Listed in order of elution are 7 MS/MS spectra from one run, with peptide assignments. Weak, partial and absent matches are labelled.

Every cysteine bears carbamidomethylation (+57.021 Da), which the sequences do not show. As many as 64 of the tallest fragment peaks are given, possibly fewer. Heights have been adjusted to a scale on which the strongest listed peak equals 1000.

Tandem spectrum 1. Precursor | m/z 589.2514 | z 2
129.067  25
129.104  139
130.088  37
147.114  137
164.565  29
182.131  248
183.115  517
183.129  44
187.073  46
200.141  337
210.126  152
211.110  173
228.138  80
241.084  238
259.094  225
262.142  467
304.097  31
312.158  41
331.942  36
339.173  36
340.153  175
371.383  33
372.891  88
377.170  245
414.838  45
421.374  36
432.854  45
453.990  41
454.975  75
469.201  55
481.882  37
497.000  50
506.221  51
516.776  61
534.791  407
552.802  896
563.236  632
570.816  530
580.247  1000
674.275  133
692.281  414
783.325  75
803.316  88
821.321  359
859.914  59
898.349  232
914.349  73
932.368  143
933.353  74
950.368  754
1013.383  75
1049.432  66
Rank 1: QVEEEGEDDK [0.99]
Modifications: none
Chemical formula: C46H72N12O24
Stretches of unproven order: none
Marked peaks: y1-H2O+ (129.104), y1-NH3+ (130.088), y1+ (147.114), int(EG) (187.073), a2+ (200.141), b2-H2O+ (210.126), b2-NH3+ (211.110), b2+ (228.138), int(EE-H2O) (241.084), int(EE) (259.094), y2+ (262.142), b3-H2O+ (339.173), b3-NH3+ (340.153), y3+ (377.170), b4-NH3+ (469.201), y4+ (506.221), y5+ (563.236), precursor-H2O++ (580.247), y6-H2O+ (674.275), y6+ (692.281), b7-H2O+ (783.325), y7-H2O+ (803.316), y7+ (821.321), b8-H2O+ (898.349), y8-H2O+ (932.368), y8+ (950.368), b9-H2O+ (1013.383), y9+ (1049.432)

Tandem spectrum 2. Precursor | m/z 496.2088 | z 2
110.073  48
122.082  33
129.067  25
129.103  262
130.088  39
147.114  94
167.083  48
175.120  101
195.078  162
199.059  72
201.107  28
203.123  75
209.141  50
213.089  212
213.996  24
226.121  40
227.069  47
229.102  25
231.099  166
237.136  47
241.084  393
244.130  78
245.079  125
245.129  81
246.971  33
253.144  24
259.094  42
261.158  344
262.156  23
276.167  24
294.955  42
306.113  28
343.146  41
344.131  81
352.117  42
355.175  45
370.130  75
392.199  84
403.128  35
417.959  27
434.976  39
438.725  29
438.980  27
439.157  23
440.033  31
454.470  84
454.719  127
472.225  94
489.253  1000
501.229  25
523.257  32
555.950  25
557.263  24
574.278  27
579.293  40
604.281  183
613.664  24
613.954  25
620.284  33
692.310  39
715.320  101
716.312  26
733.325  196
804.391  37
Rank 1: EEEDPMNK [0.99]
Modifications: none
Chemical formula: C39H62N10O18S
Stretches of unproven order: none
Marked peaks: y1-H2O+ (129.103), y1-NH3+ (130.088), y1+ (147.114), int(PM-CO) (201.107), int(DP) (213.089), int(ED-H2O) (227.069), int(PM) (229.102), a2+ (231.099), b2-H2O+ (241.084), y2-NH3+ (244.130), int(ED) (245.079), y4++ (245.129), b2+ (259.094), y2+ (261.158), int(PMN) (343.146), int(DPM) (344.131), b3-H2O+ (370.130), y3+ (392.199), y4-NH3+ (472.225), y4+ (489.253), y5+ (604.281), y6-H2O+ (715.320), y6+ (733.325)

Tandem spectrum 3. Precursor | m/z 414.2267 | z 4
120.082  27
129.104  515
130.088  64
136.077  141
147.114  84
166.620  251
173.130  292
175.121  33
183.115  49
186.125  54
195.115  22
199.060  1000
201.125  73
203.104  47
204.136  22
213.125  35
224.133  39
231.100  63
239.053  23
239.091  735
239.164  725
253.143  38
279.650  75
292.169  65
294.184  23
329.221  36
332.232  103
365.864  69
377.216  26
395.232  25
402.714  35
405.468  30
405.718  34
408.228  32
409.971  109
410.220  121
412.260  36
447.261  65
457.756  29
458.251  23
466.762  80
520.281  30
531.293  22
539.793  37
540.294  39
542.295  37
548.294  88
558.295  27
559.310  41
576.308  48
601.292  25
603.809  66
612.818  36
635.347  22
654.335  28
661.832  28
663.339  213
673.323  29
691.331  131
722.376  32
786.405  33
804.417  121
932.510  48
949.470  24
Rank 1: KTVTEYKIDEDGKK [0.99]
Modifications: none
Chemical formula: C72H120N18O26
Stretches of unproven order: K1-V3, G12-K13
Marked peaks: y1-H2O+ (129.104), y1-NH3+ (130.088), imm Y (136.077), y1+ (147.114), y3++ (166.620), b2-NH3+ (213.125), y4++ (224.133), y5-H2O++ (279.650), b3+ (329.221), y3+ (332.232), y9+++ (365.864), y7++ (402.714), precursor-NH3++++ (409.971), precursor-NH3++++ isotope (410.220), b4-H2O+ (412.260), y4+ (447.261), y8-H2O++ (457.756), y8-NH3++ (458.251), y8++ (466.762), int(YKID) (520.281), b9++ (539.793), b9++ isotope (540.294), y9++ (548.294), y5-H2O+ (558.295), b5+ (559.310), y5+ (576.308), y10-H2O++ (603.809), y10++ (612.818), y11-H2O++ (654.335), b11++ (661.832), y11++ (663.339), y6-H2O+ (673.323), y6+ (691.331), b6+ (722.376), y7-H2O+ (786.405), y7+ (804.417), y8+ (932.510)

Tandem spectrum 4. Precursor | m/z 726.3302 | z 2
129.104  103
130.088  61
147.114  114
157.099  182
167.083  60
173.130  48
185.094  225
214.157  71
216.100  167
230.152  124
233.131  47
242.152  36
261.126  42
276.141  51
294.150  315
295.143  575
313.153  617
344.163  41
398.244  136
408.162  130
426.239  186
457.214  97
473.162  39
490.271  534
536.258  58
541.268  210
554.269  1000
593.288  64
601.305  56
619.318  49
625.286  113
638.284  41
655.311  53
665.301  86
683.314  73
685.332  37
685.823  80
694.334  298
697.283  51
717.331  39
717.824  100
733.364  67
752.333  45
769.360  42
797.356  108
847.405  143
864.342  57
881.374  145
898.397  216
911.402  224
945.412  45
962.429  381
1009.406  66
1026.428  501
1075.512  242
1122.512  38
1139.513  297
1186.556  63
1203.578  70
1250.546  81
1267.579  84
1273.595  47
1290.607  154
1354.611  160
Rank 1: PSQIDNNEPYM[Oxidation]K [0.99]
Modifications: oxidation on M11
Chemical formula: C61H94N16O23S
Stretches of unproven order: none
Marked peaks: y1-H2O+ (129.104), y1-NH3+ (130.088), y1+ (147.114), a2+ (157.099), b2-H2O+ (167.083), b2+ (185.094), int(QI-CO) (214.157), int(SQ) (216.100), y2-CH4SO+ (230.152), int(PY-CO) (233.131), int(QI) (242.152), int(PY) (261.126), y2-H2O+ (276.141), y2+ (294.150), b3-H2O+ (295.143), b3+ (313.153), a4+ (398.244), int(PYM[Oxidation]) (408.162), b4+ (426.239), y3+ (457.214), y4-CH4SO+ (490.271), y4-H2O+ (536.258), b5+ (541.268), y4+ (554.269), y5-CH4SO+ (619.318), y10-H2O++ (625.286), b6-NH3+ (638.284), b6+ (655.311), y5-H2O+ (665.301), y5+ (683.314), precursor-CH4SO++ (694.334), precursor-H2O++ (717.331), precursor-NH3++ (717.824), b7-NH3+ (752.333), b7+ (769.360), y6+ (797.356), y7-CH4SO+ (847.405), b8-NH3+ (881.374), b8+ (898.397), y7+ (911.402), y8-CH4SO+ (962.429), y8-NH3+ (1009.406), y8+ (1026.428), y9-CH4SO+ (1075.512), y9+ (1139.513), y10-CH4SO+ (1203.578), y10-NH3+ (1250.546), y10+ (1267.579), y11-CH4SO+ (1290.607), y11+ (1354.611)

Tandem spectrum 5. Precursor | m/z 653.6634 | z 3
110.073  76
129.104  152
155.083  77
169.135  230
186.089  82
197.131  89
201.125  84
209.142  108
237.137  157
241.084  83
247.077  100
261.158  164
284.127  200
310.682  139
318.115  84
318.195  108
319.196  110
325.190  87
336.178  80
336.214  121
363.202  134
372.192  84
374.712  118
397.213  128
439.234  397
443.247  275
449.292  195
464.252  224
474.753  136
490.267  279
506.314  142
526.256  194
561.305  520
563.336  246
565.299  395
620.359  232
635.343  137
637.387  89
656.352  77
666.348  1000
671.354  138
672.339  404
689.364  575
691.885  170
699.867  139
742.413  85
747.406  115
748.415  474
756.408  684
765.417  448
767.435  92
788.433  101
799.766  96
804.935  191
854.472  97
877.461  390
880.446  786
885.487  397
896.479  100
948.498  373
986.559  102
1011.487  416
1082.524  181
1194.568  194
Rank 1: HVVLGGGQEAMDVTTTSTR [0.99]
Modifications: none
Chemical formula: C80H135N25O30S
Stretches of unproven order: H1-V2, V3-L4, S17-R19
Marked peaks: imm H (110.073), int(GQ) (186.089), int(VT) (201.125), a2+ (209.142), b2+ (237.137), int(MD) (247.077), b7++ (310.682), int(AMD) (318.115), b3-H2O+ (318.195), y3+ (363.202), b8++ (374.712), b9++ (439.234), b4+ (449.292), y4+ (464.252), b10++ (474.753), b5+ (506.314), b6+ (563.336), y5+ (565.299), b7+ (620.359), y6+ (666.348), y7-H2O+ (747.406), b8+ (748.415), y7+ (765.417), b9+ (877.461), y8+ (880.446), b10+ (948.498), y9+ (1011.487), y10+ (1082.524), b12+ (1194.568)

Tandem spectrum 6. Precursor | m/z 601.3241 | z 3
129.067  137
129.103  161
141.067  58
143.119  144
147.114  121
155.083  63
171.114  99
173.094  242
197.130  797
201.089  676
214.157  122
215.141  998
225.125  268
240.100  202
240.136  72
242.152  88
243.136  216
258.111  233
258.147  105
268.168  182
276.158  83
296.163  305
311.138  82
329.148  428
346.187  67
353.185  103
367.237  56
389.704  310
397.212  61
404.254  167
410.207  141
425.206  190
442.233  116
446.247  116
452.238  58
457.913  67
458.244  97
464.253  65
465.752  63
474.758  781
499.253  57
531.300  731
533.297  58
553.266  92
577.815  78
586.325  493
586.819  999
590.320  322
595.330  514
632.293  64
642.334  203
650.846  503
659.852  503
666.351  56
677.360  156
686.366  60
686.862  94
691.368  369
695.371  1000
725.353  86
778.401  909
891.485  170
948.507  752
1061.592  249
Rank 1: [Acetyl]-KELAEQLGLSTGEKEK [0.90]
Modifications: acetylation on the N-terminus
Chemical formula: C77H132N20O29
Stretches of unproven order: E2-L3
Marked peaks: y1-H2O+ (129.103), a1+ (143.119), y1+ (147.114), b1+ (171.114), int(AE-CO) (173.094), int(AE) (201.089), int(QL-CO) (214.157), int(EL-CO) (215.141), int(EL-H2O) (225.125), int(EQ-H2O) (240.100), int(QL) (242.152), int(EL) (243.136), int(EQ) (258.111), y2-H2O+ (258.147), y2+ (276.158), int(AEQ-H2O) (311.138), int(AEQ) (329.148), y6++ (346.187), y7++ (389.704), y3+ (404.254), int(LAEQ) (442.233), y8++ (446.247), y9-H2O++ (465.752), y9++ (474.758), y10++ (531.300), y4+ (533.297), y11-H2O++ (586.325), y11-NH3++ (586.819), y5+ (590.320), y11++ (595.330), y12-H2O++ (650.846), y12++ (659.852), y13-H2O++ (686.366), y13-NH3++ (686.862), y6+ (691.368), y13++ (695.371), y7+ (778.401), y8+ (891.485), y9+ (948.507), y10+ (1061.592)

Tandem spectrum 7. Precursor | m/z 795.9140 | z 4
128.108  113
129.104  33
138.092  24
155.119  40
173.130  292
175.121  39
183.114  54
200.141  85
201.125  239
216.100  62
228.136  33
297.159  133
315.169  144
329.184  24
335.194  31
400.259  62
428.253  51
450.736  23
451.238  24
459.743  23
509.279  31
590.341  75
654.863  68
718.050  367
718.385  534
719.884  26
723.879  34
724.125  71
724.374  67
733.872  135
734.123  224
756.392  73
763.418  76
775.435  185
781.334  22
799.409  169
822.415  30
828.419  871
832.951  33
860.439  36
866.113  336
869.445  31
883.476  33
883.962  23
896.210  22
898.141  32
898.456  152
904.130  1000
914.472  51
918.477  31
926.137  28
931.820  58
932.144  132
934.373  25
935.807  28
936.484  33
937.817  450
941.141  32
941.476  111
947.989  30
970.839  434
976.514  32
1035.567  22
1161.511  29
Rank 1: IRVTNLSEDTRETDLQELFRPFGSISR isolated at M+1 [0.60] / IRVTN[Deamidated]LSEDTRETDLQELFRPFGSISR [0.30]
Marked peaks for the leading candidate: int(VT-CO) (173.130), y1+ (175.121), int(VT-H2O) (183.114), int(NL-CO) (200.141), int(VT) (201.125), int(TN) (216.100), int(NL) (228.136), int(VTN-H2O) (297.159), int(VTN) (315.169), int(TNL) (329.184), int(VTNL) (428.253), y10++ (590.341), y11++ (654.863), y18+++ (718.050), y18+++ isotope (718.385), y19+++ (756.392), y7+ (763.418), y13++ (775.435), y20+++ (799.409), y21+++ (828.419), y14++ (832.951), y22+++ (866.113), y15++ (883.476), y23+++ (904.130), b16++ (936.484), y24+++ (937.817), y16++ (947.989), y25+++ (970.839)

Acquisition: Sample source (organism): Homo sapiens. Fragmentation was done with HCD.